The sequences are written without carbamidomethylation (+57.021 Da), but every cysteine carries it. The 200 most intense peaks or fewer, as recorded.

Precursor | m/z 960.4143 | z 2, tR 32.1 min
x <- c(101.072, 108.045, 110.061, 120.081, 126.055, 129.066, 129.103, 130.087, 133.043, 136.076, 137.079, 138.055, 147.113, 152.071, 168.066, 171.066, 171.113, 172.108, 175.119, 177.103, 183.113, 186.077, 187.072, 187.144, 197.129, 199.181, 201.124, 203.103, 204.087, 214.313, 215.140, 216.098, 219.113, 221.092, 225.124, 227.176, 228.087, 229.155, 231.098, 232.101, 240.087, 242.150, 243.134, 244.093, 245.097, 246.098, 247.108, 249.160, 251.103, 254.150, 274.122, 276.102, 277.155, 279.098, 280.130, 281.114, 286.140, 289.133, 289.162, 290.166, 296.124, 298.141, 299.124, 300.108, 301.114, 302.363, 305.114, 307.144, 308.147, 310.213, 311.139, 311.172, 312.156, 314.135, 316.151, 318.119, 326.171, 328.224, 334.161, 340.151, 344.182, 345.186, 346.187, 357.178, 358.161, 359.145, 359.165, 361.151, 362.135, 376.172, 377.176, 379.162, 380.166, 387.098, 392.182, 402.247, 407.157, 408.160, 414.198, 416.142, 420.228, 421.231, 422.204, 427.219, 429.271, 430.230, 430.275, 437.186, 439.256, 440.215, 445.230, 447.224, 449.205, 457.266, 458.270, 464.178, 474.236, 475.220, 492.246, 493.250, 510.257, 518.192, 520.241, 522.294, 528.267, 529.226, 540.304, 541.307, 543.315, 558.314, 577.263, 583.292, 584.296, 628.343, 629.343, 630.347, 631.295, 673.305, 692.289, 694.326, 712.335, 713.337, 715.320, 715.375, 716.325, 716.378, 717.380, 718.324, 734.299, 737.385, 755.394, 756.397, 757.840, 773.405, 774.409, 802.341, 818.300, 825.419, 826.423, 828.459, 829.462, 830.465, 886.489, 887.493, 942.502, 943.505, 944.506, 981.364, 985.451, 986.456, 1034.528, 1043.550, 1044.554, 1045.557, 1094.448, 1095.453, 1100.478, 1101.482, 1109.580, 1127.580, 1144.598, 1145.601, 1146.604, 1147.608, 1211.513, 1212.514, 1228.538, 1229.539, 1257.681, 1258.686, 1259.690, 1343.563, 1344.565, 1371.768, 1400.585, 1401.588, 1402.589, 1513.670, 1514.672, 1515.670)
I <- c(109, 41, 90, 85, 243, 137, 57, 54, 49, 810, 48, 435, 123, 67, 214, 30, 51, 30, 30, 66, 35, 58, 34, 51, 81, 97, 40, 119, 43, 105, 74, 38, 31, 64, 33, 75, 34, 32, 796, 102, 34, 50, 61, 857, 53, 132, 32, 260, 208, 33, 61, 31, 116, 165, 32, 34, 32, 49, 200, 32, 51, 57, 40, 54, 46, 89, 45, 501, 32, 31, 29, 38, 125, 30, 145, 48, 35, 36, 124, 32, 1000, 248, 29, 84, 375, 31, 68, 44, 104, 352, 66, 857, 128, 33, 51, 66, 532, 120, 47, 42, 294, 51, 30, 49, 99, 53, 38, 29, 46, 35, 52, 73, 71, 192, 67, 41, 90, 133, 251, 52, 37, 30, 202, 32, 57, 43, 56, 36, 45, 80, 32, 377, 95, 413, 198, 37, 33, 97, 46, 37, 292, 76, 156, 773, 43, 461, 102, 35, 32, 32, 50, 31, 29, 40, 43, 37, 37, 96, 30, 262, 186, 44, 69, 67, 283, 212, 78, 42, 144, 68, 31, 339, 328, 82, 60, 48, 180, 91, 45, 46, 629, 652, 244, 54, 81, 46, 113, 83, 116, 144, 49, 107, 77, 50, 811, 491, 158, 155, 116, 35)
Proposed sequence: GADYIGDQDCIEYLCK
Estimated confidence: 0.99
Formula: C81H122N20O30S2; Calculated monoisotopic mass: 1918.8077 Da; Precursor mass error: +3.3 ppm; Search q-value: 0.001; Species: Legionella pneumophila; Order not shown by the fragments: G1-A2
Explained peaks: [(379.162, "a4"), (244.093, "b3"), (1400.585, "y11"), (136.076, "imm(Y)"), (407.157, "b4"), (307.144, "y2"), (1401.588, "y11 iso1"), (583.292, "y4"), (420.228, "y3"), (712.335, "y5"), (492.246, "a5"), (520.241, "b5"), (1100.478, "y8"), (1402.589, "y11 iso2"), (1513.670, "y12"), (985.451, "y7"), (129.066, "b2"), (380.166, "a4 iso1"), (147.113, "y1"), (408.160, "b4 iso1"), (1514.672, "y12 iso1"), (1228.538, "y9"), (101.072, "a2"), (1343.563, "y10"), (825.419, "y6"), (584.296, "y4 iso1"), (1101.482, "y8 iso1"), (1229.539, "y9 iso1"), (1211.513, "y9-NH3"), (1344.565, "y10 iso1"), (713.337, "y5 iso1"), (449.205, "int(DYIG)"), (986.456, "y7 iso1"), (129.103, "y1-H2O"), (130.087, "y1-NH3"), (245.097, "b3 iso1"), (493.250, "a5 iso1"), (392.182, "int(DYI)"), (421.231, "y3 iso1"), (289.133, "y2-H2O"), (133.043, "imm(C(cam))"), (137.079, "imm(Y) iso1"), (414.198, "int(IGDQ)"), (1212.514, "y9-NH3 iso1"), (301.114, "int(GDQ)"), (692.289, "b7"), (416.142, "int(GDQD)"), (216.098, "a3"), (802.341, "b8-H2O"), (694.326, "y5-H2O"), (1515.670, "y12 iso2"), (577.263, "b6"), (286.140, "int(IGD)"), (308.147, "y2 iso1"), (518.192, "int(DCIE)"), (826.423, "y6 iso1"), (437.186, "int(YLC)")]

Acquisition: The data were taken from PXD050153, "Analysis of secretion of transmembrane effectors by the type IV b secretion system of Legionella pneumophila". In terms of species, the sample is from Legionella pneumophila. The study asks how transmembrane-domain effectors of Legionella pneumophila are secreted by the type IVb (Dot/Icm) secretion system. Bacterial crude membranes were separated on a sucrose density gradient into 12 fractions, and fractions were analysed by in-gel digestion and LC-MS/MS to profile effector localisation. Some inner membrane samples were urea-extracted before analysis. Digestion: trypsin. Acquisition: HCD on Q Exactive.